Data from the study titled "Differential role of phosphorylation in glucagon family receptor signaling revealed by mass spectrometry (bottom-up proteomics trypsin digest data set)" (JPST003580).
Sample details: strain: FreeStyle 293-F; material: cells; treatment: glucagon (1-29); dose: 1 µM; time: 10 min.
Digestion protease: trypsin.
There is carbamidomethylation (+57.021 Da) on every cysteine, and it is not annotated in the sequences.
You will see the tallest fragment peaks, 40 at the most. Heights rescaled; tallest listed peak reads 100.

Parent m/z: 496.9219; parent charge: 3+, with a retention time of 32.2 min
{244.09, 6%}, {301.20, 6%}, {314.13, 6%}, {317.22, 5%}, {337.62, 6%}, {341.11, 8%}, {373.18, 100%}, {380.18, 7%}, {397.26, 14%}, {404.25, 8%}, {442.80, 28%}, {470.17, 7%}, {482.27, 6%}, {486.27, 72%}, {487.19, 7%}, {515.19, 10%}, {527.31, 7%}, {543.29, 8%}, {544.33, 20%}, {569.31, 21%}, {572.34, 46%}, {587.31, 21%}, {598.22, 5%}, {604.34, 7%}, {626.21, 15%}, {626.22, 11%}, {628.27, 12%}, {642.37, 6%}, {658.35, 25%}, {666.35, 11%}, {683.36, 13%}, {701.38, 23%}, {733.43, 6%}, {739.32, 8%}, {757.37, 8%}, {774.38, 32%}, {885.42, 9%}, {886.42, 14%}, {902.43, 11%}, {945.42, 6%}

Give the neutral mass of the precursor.
The m/z less the proton mass (1.00728), all multiplied by 3, is 1487.744 Da.

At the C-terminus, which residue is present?
Lysine, i.e. K.

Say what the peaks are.
* 397.26 = y3+
* 544.33 = y4+
* 774.38 = y6+
* 902.43 = y7+
* 373.18 = b3+
* 486.27 = b4+
* 587.31 = b5+
* 945.42 = b8+
* 885.42 = y7-NH3+
* 569.31 = b5-H2O+

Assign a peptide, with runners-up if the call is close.
RTDLTQDDFHLK, probability 99%

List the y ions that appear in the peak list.
y3, y4, y6 and y7.